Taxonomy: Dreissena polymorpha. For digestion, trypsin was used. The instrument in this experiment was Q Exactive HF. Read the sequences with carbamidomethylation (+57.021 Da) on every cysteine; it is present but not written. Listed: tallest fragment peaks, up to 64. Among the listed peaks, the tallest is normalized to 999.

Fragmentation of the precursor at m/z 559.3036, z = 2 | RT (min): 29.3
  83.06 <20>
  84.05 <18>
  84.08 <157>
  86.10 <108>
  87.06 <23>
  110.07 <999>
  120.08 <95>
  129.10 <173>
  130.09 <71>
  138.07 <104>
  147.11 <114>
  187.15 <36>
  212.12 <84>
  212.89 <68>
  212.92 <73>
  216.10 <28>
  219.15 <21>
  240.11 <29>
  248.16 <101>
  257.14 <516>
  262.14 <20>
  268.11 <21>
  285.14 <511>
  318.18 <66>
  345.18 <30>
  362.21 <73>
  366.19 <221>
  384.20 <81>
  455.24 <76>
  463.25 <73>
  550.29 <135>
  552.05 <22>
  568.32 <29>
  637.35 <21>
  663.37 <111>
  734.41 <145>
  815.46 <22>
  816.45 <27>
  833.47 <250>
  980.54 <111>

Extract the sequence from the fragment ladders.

For the precursor at m/z 559.3036 in charge state 2+, the neutral mass is 1116.593 Da.

Take water plus a proton (19.018) as the start and read the y series from the C-terminus:
y1 147.11: +128.09 = K
y2 248.16: +101.05 = T
y3 362.21: +114.05 = N
y4 463.25: +101.04 = T
y5 550.29: +87.04 = S
y6 663.37: +113.08 = L/I
y7 734.41: +71.04 = A
y8 833.47: +99.06 = V
y9 980.54: +147.07 = F
Interval from the last y ion to the full peptide (MH+): 137.06 = H

The b-ion series, read from the N-terminus, with a start of 1.007 (one proton):
b2 285.14: +284.13 = possibly F + H (order not shown)
b3 384.20: +99.06 = V
b4 455.24: +71.04 = A
b5 568.32: +113.08 = L/I

The spectrum matches HFVALSTNTK, whose calculated mass is 1116.593 Da. These steps cannot tell L from I.

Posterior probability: 99%
Peak identities: 147.11 [y(1)] | 248.16 [y(2)] | 362.21 [y(3)] | 463.25 [y(4)] | 550.29 [y(5)] | 663.37 [y(6)] | 734.41 [y(7)] | 833.47 [y(8)] | 980.54 [y(9)] | 285.14 [b(2)] | 384.20 [b(3)] | 455.24 [b(4)] | 568.32 [b(5)] | 129.10 [y(1)-18] | 130.09 [y(1)-17] | 345.18 [y(3)-17] | 815.46 [y(8)-18] | 816.45 [y(8)-17] | 366.19 [b(3)-18] | 637.35 [b(6)-18] | 257.14 [a(2)] | 216.10 [int TN] | 318.18 [int FVA] | 84.08 [K-17 immonium] | 86.10 [L/I immonium] | 87.06 [N immonium] | 110.07 [H immonium] | 120.08 [F immonium]